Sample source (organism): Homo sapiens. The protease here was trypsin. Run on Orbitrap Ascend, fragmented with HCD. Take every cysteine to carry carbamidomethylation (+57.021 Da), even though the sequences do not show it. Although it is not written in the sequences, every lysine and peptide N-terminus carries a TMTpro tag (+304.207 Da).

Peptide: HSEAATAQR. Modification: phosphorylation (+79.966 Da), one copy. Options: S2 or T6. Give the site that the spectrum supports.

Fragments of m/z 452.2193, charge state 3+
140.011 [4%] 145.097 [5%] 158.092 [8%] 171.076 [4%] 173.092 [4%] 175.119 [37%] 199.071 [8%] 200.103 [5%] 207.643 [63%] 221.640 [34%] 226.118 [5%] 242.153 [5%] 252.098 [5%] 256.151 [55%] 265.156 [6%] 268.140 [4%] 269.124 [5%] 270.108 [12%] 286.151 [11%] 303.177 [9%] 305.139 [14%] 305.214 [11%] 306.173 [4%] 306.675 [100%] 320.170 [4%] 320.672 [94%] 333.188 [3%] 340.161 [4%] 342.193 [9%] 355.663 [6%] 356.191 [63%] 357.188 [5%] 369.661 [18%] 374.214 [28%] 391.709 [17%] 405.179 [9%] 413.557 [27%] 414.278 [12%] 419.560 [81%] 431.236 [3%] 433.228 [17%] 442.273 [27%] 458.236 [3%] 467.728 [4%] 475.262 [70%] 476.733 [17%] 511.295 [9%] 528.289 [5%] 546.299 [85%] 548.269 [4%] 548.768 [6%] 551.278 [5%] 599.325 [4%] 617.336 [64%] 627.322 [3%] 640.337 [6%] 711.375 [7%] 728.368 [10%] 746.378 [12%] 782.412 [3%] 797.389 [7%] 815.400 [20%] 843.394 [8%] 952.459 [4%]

Agreement with y4 at 475.262, y5 at 546.299 and y6 at 617.336 is found for S2 but not for T6. The residue carrying it is S2: HS(ph)EAATAQR.

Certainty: very high, 99%
Identified fragments:
* 145.097 = internal AT-CO
* 158.092 = y1-NH3
* 173.092 = internal AT
* 175.119 = y1
* 200.103 = internal AQ
* 221.640 = b1²⁺
* 256.151 = b2-H3PO4²⁺
* 286.151 = y2-NH3
* 303.177 = y2
* 305.139 = b2²⁺
* 305.214 = tag ion
* 320.672 = b3-H3PO4²⁺
* 356.191 = b4-H3PO4²⁺
* 357.188 = y3-NH3
* 369.661 = b3²⁺
* 374.214 = y3
* 391.709 = b5-H3PO4²⁺
* 405.179 = b4²⁺
* 414.278 = a1
* 419.560 = prec-H3PO4³⁺
* 442.273 = b1
* 458.236 = y4-NH3
* 475.262 = y4
* 511.295 = b2-H3PO4
* 528.289 = y5-H2O
* 546.299 = y5
* 599.325 = y6-H2O
* 617.336 = y6
* 640.337 = b3-H3PO4
* 711.375 = b4-H3PO4
* 728.368 = y7-H2O
* 746.378 = y7
* 782.412 = b5-H3PO4
* 815.400 = y8-H3PO4